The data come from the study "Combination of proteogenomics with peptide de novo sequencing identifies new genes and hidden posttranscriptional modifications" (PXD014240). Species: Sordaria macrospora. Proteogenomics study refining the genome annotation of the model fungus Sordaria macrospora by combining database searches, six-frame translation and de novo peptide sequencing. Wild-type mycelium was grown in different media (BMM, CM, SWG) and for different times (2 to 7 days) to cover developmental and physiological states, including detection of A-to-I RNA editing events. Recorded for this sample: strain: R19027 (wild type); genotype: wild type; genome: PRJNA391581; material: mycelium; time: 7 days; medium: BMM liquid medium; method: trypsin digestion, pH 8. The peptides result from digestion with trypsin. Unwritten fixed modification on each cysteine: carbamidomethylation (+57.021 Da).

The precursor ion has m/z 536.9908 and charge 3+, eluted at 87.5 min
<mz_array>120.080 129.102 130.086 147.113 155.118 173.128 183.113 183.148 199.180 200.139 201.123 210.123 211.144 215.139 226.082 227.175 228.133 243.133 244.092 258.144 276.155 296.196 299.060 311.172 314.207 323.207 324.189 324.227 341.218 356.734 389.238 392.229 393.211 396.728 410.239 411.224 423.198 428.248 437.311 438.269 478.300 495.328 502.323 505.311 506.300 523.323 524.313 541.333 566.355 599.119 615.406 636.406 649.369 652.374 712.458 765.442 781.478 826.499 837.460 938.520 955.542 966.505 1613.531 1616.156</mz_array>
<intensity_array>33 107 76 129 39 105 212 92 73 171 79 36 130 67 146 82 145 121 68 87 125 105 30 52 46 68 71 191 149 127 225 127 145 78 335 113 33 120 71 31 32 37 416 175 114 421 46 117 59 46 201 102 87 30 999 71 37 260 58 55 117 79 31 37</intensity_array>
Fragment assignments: y6 = 712.458; b5-H2O = 523.323; y4 = 502.323; b4-H2O = 410.239; y7 = 826.499; y3 = 389.238; LS-H2O internal = 183.113; y5 = 615.406; PLL internal = 324.227; a2 = 200.139; b3 = 341.218; EN-H2O internal = 226.082; b2 = 228.133; PL internal = 211.144; y1 = 147.113; y6²⁺ = 356.734; y2 = 276.155; LE internal = 243.133; b4 = 428.248; y8 = 955.542; b5 = 541.333; b4-NH3 = 411.224; y1-H2O = 129.102; LS-CO internal = 173.128; LSI-H2O internal = 296.196; b6-H2O = 636.406; PL-CO internal = 183.148; y2-H2O = 258.144; IL internal = 227.175; LS internal = 201.123; y1-NH3 = 130.086; IL-CO internal = 199.180; PLLL internal = 437.311; b3-NH3 = 324.189; b7-H2O = 765.442; EN internal = 244.092; b3-H2O = 323.207; LE-CO internal = 215.139; PLLLE internal = 566.355; y8-NH3 = 938.520; LSI internal = 314.207; b2-H2O = 210.123; NPLL internal = 438.269
Leading candidate: QVLSILENPLLLEK - near certain
Chemical formula: C74H129N17O22
Matched intensity: 83%
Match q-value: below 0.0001
Protein match: Glutamate pyruvate transaminase (SMACR_06144, A0A8S8ZJI5)
Taxon: Sordaria macrospora
Order taken from the database: Q1-V2